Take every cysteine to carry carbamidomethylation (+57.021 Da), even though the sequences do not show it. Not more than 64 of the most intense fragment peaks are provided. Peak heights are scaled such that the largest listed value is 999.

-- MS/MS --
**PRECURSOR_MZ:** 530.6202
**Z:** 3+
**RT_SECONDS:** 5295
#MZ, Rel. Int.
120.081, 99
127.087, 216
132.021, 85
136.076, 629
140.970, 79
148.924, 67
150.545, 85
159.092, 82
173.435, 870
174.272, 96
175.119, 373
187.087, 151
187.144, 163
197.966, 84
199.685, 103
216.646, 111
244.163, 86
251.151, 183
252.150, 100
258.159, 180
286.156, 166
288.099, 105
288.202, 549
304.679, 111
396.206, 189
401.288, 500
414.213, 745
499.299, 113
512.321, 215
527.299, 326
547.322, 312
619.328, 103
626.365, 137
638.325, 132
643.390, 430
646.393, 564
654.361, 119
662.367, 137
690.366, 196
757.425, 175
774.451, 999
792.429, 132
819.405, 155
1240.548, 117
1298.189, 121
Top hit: YLHLYEQNQLLR
Certainty: firm
Chemical formula: C73H112N20O20; Monoisotopic mass: 1588.8362 Da; Error: +1.6 ppm; Matched intensity: 45%; Bond coverage: 8 of 11; Organism: Mus musculus; Stretches of unproven order: Y1-H3, N8-Q9
Peak assignments: 136.076 imm. Y | 175.119 y1 | 251.151 int. LH | 288.202 y2 | 396.206 b3-H2O | 401.288 y3 | 414.213 b3 | 512.321 y4-NH3 | 527.299 b4 | 626.365 y5-NH3 | 643.390 y5 | 662.367 a5 | 690.366 b5 | 819.405 b6

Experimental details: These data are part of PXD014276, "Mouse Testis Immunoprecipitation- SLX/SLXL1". The specimen is from Mus musculus. Immunoprecipitation of SLX/SLXL1 from mouse testis lysate followed by mass spectrometry. Testes from wild type, Slx knockout, Slxl1 knockout and double knockout males were compared to identify interacting proteins. The sample: material: testis lysate; treatment: SLX/SLXL1 antibody immunoprecipitation. Proteins were cut into peptides with trypsin. Fragmentation was done with HCD.